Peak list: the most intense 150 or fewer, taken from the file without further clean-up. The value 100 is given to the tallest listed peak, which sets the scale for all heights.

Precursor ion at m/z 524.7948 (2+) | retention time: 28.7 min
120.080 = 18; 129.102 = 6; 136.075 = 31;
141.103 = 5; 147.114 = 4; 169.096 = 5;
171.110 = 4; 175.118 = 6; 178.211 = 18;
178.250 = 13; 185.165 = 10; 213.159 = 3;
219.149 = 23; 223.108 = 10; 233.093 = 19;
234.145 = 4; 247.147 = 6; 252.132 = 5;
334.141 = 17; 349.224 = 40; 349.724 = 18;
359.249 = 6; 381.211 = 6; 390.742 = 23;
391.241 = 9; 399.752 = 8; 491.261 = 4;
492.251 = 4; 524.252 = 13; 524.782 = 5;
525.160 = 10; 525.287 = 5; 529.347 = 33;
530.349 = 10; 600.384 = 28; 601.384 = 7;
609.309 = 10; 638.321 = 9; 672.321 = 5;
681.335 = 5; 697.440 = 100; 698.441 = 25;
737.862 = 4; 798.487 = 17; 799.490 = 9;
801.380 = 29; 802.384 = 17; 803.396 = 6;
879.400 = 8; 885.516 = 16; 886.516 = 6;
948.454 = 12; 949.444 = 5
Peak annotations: {"697.440": "y7", "349.224": "y7++", "529.347": "y5", "136.075": "immonium Y", "600.384": "y6", "698.441": "y7 M+1", "390.742": "y8-H2O++", "233.093": "b2-H2O", "349.724": "y7++ M+1", "334.141": "b3-H2O", "798.487": "y8", "885.516": "y9", "223.108": "a2", "530.349": "y5 M+1", "391.241": "y8-H2O++ M+1", "799.490": "y8 M+1", "399.752": "y8++", "601.384": "y6 M+1", "175.118": "y1", "886.516": "y9 M+1", "169.096": "internal PA", "141.103": "internal PA-CO"}
Leading candidate: YSTPAGIALR
Conf.: 99%
Modifications: none
Molecular formula: C47H77N13O14
Theoretical neutral mass: 1047.5713 Da
Backbone bonds with an ion: 6 of 9
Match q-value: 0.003
Protein: Phycobiliprotein ApcE (apcE, M9PS01)
Protein positions: 651-660
Measured neutral mass: 1047.575 Da
Order not shown by the fragments: G6-L9

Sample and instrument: The sample analysed here came from Pyropia haitanensis. Sample conditions: material: thalli; treatment: hydrated (control). Cleavage enzyme: trypsin. Which instrument and fragmentation? Orbitrap Fusion Lumos and HCD.